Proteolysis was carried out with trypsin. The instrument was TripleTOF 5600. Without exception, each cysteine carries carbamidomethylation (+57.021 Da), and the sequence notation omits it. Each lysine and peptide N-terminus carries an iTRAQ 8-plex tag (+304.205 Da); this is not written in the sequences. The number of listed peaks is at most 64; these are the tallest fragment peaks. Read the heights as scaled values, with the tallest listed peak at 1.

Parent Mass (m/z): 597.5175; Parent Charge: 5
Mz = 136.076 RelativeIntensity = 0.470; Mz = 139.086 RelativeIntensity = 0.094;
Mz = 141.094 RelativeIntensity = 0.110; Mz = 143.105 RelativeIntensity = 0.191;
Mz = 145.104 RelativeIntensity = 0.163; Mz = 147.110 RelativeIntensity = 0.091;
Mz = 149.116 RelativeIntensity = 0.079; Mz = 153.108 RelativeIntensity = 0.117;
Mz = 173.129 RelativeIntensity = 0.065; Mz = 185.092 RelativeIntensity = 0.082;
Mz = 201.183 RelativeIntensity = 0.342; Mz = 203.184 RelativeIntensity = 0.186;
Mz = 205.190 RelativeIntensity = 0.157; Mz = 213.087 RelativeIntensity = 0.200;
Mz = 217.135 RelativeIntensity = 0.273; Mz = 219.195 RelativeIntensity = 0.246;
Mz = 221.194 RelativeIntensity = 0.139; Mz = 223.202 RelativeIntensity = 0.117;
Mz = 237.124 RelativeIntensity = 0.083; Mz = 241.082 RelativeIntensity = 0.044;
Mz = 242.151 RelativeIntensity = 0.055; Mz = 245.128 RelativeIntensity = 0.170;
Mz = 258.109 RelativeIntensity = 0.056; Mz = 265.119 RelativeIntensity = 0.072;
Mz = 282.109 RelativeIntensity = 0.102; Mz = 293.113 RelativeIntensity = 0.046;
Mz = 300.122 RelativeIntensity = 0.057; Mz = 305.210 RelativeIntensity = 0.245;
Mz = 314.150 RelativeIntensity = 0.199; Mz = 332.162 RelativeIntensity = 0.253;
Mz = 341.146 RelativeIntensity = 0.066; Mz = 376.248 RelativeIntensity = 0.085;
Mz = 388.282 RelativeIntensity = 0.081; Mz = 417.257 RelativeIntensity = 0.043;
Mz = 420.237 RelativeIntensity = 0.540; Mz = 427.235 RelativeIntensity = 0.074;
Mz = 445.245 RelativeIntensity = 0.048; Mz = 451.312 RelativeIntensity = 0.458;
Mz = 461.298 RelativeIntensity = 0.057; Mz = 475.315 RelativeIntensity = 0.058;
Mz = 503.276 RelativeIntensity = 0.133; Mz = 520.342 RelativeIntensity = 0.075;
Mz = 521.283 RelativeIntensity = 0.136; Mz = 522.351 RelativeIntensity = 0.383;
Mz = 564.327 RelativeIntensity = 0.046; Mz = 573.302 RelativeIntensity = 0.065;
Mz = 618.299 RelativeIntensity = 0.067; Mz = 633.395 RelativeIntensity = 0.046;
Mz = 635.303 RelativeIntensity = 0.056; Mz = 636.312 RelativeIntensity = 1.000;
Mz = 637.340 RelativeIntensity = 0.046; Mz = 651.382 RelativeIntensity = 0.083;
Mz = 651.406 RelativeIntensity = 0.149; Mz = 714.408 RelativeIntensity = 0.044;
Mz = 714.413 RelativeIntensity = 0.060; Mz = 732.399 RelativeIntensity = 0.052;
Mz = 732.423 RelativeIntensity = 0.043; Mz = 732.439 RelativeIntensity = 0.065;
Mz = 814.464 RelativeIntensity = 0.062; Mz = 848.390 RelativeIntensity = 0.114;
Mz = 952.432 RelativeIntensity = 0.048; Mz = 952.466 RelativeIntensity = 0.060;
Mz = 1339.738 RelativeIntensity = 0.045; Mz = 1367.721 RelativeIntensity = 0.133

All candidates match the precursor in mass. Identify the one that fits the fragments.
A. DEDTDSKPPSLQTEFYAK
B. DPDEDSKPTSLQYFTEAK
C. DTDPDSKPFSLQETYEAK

C
Ion matches (b and y): 3 for A, 4 for B and 9 for C.

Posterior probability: 0.99
Peak assignments: 451.312: y1 +K, 522.351: y2 +A, 651.406: y3 +E, 814.464: y4 +Y, 420.237: b1 +D, 521.283: b2 +T, 636.312: b3 +D, 848.390: b5 +PD, 1367.721: b7 +SK, 633.395: y3-H2O, 503.276: b2-H2O, 618.299: b3-H2O, 185.092: internal-DP-CO, 213.087: internal-DP, 217.135: internal-PF-CO, 237.124: internal-TY-CO, 242.151: internal-LQ, 245.128: internal-PF, 258.109: internal-QE, 265.119: internal-TY, 293.113: internal-YE, 445.245: internal-PFSL, 573.302: internal-PFSLQ, 136.076: Y immonium, 305.210: tag ion